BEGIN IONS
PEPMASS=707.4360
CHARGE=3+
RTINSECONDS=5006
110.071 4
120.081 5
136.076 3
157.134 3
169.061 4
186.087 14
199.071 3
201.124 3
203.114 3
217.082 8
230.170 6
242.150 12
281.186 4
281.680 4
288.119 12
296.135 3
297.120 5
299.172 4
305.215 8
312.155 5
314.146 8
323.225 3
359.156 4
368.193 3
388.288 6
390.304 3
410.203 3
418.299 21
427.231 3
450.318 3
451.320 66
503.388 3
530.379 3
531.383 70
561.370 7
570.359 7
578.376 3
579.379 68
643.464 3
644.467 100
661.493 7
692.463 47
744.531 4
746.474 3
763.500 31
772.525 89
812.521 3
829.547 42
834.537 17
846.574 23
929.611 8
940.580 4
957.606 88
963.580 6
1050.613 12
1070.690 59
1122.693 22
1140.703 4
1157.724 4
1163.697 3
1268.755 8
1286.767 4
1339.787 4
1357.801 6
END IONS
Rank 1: (tmtpro)-LILQGQLSEAALQK(tmtpro)
Confidence: almost certain
Mods: a TMTpro tag on the N-terminus and a TMTpro tag on K14
Molecular formula: C83[13C]14H168N20[15N]4O27
Matched intensity: 87%
Backbone bonds with an ion: 13 of 13
Measured neutral mass: 2119.286 Da
Annotation: 644.467 b3, 772.525 b4, 957.606 b6, 531.383 b2, 579.379 y2, 451.320 y1, 1070.690 b7, 692.463 y3, 829.547 b5, 763.500 y4, 418.299 b1, 834.537 y5, 186.087 int QG, 288.119 int SEA, 242.150 int LQ, 1050.613 y7, 305.215 whole tag, 217.082 int SE, 314.146 int QGQ, 929.611 a6, 1268.755 b9-18, 561.370 y2-18, 1357.801 b10, 963.580 y6, 1140.703 b8-17, 1339.787 b10-18, 359.156 int SEAA, 1157.724 b8, 281.680 y2-17^2+, 940.580 b6-17, 1286.767 b9, 299.172 int LQG, 744.531 a4, 199.071 int SE-18, 201.124 int LS, 746.474 y4-17, 390.304 a1, 812.521 b5-17, 427.231 int LQGQ, 1163.697 y8, 503.388 a2

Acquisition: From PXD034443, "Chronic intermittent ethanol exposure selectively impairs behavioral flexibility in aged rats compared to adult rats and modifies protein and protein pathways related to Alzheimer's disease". Taxonomy: Rattus norvegicus. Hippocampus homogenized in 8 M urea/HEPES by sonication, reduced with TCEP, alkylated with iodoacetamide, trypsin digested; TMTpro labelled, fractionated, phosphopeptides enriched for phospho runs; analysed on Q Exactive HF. Sample conditions: material: hippocampus; time: young adult (8 weeks old at start); tmt mix: ethanol gavage and water gavage rats; fraction: 15. The enzyme used for digestion was trypsin. What were the spectra measured on? Q Exactive HF.